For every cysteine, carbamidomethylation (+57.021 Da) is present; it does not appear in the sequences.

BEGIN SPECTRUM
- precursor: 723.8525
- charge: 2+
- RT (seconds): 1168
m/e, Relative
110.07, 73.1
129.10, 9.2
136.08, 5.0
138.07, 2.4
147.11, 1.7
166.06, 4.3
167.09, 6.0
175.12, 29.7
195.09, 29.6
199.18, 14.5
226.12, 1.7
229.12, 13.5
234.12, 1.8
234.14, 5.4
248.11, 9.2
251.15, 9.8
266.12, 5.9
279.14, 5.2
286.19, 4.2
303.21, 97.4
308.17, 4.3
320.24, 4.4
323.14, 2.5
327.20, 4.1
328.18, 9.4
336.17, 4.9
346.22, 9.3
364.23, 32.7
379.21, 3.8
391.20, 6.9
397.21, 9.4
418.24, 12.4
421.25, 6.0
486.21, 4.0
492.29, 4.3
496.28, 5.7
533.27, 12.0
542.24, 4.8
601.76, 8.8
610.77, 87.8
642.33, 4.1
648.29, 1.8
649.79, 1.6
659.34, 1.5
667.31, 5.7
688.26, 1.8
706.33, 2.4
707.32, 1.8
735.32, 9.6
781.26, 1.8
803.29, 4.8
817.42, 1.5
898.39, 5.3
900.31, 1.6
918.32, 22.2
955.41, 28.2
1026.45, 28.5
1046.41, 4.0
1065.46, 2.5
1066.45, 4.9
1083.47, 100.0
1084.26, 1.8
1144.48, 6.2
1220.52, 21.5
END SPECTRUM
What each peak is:
- y1, 175.12
- y2, 303.21
- y3, 418.24
- y4, 533.27
- y5, 648.29
- y6, 735.32
- y7, 898.39
- y8, 955.41
- y9, 1026.45
- y10, 1083.47
- y10++, 542.24
- y11, 1220.52
- y11++, 610.77
- y12++, 667.31
- b3, 364.23
- b4, 421.25
- b5, 492.29
- b11, 1144.48
- y2-NH3, 286.19
- y10-H2O, 1065.46
- y10-NH3, 1066.45
- y11-H2O++, 601.76
- b3-H2O, 346.22
- b8-H2O++, 391.20
- a2, 199.18
- internal HG-CO, 167.09
- internal HG, 195.09
- internal IH, 251.15
- internal HGA, 266.12
- internal IHG, 308.17
- internal HGAG, 323.14
- internal IHGA, 379.21
- H immonium, 110.07
- Y immonium, 136.08
Peptide: IIHGAGYSDDDKR (high, 99%)
Modified residues: none; Formula: C61H95N19O22; Bonds covered: 12 of 12; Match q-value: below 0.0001; Source protein: Guanine nucleotide-binding protein subunit alpha (MEDL_28336, A0A8S3S5V7)

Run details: The sample was sourced from Mytilus edulis. Recorded for this sample: material: digestive gland mitochondria; extract: phosphoprotein enrichment; treatment: hypoxia-reoxygenation (10 min anoxia, 15 min reoxygenation). The protein sample was treated with trypsin for digestion. Instrument of acquisition: Q Exactive.